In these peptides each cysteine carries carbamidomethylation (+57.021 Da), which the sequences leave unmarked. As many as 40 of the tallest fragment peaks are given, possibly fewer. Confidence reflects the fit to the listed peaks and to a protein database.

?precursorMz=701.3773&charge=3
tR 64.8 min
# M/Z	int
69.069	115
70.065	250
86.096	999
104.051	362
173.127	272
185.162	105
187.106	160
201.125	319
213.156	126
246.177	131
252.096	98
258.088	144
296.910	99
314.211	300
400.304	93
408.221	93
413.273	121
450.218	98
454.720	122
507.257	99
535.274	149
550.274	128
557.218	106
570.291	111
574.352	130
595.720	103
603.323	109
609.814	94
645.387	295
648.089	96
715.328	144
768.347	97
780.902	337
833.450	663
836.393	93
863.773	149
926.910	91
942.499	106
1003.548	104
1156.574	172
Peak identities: [(86.096, "Imm-L/I"), (833.450, "y9"), (104.051, "Imm-M"), (780.902, "y17 2+"), (201.125, "b2"), (645.387, "y7"), (173.127, "a2"), (70.065, "Imm-P"), (1156.574, "b12"), (187.106, "int(SV)"), (246.177, "y2"), (574.352, "y6"), (213.156, "int(VL)"), (413.273, "b4"), (942.499, "y20-H2O 2+"), (185.162, "int(VL-CO)"), (1003.548, "y11"), (408.221, "y9-H2O 2+")]
Best hit: TVLVEPTSGNTGIGMASVAAVK, 90%
Elemental formula: C90H156N24O31S; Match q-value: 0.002; Protein: Cysteine synthase (L484_006185, W9QKD7); Residues: 47-68; Measured neutral mass: 2101.110 Da; Order not fixed by the main ion series: T1-V2, L3-V4, P6-T11, G14-M15, S17-A20, V21-K22

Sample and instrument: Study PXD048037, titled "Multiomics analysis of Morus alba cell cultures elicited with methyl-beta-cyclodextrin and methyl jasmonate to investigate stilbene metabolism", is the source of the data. The biological material was derived from Morus alba. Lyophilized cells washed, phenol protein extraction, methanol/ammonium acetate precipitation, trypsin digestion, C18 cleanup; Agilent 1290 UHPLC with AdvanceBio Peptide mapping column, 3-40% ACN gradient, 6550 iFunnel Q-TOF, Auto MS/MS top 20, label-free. Proteins were proteolysed with trypsin. Mass spectrometer: 6550 iFunnel Q-TOF LC/MS. Fragmentation method: CID.